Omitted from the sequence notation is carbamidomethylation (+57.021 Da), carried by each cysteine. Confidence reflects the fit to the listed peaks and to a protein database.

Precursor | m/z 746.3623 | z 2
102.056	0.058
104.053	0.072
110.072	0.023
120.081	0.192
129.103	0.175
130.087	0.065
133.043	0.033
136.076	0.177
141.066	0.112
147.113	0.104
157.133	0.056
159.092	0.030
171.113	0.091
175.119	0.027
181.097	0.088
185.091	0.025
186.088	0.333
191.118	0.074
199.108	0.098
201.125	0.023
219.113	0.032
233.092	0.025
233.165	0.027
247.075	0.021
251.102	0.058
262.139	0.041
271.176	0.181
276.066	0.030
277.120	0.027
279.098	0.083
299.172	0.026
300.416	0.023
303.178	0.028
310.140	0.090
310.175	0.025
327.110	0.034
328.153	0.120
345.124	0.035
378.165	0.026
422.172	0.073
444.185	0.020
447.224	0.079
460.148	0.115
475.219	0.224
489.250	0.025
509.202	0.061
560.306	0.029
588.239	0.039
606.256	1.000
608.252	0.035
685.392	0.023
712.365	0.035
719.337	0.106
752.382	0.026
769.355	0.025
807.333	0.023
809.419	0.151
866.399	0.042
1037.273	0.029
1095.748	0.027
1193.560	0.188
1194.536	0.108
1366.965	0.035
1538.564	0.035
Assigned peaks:
y1 +K	147.113
y2 +D	262.139
y3 +C	422.172
y4 +S	509.202
y5 +P	606.256
y6 +I	719.337
y7 +F	866.399
y10 +PTE	1193.560
b3 +GGA	186.088
b4 +I	299.172
y1-H2O	129.103
y1-NH3	130.087
y5-H2O	588.239
a4	271.176
internal PT-CO	171.113
internal PT-H2O	181.097
internal PS	185.091
internal PT	199.108
internal CD	276.066
internal EF	277.120
internal PTE-H2O	310.140
internal PSC-H2O	327.110
internal PTE	328.153
internal PSC	345.124
internal TEF	378.165
internal PSCD	460.148
internal PTEF	475.219
E immonium	102.056
F immonium	120.081
C(cam) immonium	133.043
Likeliest peptide: GGAIPTEFIPSCDK, probability 99%
Monoisotopic mass: 1490.7075 Da | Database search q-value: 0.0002 | Neutral mass: 1490.710 Da | Stretches of unproven order: G1-A3, P5-E7

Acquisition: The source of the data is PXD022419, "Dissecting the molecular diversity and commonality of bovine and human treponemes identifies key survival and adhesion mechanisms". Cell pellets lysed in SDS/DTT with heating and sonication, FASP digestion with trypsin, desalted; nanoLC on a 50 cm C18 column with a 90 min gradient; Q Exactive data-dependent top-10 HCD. Sample conditions: organism: Treponema pedis; material: cell pellet. Protease for the digest: trypsin. The instrument used was Q Exactive.